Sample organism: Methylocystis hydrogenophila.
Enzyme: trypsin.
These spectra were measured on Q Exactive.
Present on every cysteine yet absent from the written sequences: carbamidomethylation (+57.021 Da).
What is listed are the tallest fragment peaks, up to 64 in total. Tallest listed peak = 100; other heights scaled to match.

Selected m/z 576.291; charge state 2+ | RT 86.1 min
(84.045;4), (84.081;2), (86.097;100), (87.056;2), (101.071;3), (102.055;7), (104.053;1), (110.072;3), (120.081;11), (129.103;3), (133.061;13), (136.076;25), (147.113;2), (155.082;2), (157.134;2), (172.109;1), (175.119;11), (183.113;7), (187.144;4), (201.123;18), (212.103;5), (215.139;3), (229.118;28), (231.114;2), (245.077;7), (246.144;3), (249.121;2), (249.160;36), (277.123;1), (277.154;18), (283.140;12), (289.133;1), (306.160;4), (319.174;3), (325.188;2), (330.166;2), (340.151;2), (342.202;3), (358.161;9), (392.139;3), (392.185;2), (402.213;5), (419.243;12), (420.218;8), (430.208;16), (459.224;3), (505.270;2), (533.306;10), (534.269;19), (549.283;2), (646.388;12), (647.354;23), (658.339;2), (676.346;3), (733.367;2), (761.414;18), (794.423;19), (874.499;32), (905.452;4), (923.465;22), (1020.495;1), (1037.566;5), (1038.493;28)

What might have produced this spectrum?
1. IDEFIDLMR | very high

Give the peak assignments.
84.045  immonium E-18
86.097  immonium L/I
102.055  immonium E
104.053  immonium M
120.081  immonium F
175.119  y1
201.123  a2
229.118  b2
245.077  DE internal
289.133  y2-17
306.160  y2
330.166  a3
340.151  b3-18
342.202  IDL internal
358.161  b3
402.213  y3-17
419.243  y3
534.269  y4
647.354  y5
794.423  y6
905.452  y7-18
923.465  y7
1038.493  y8

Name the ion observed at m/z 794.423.
The peak at m/z 794.423 is the ion y6, which here means the last 6 residues (FIDLMR), charge 1+.

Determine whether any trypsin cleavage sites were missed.
Count: 0.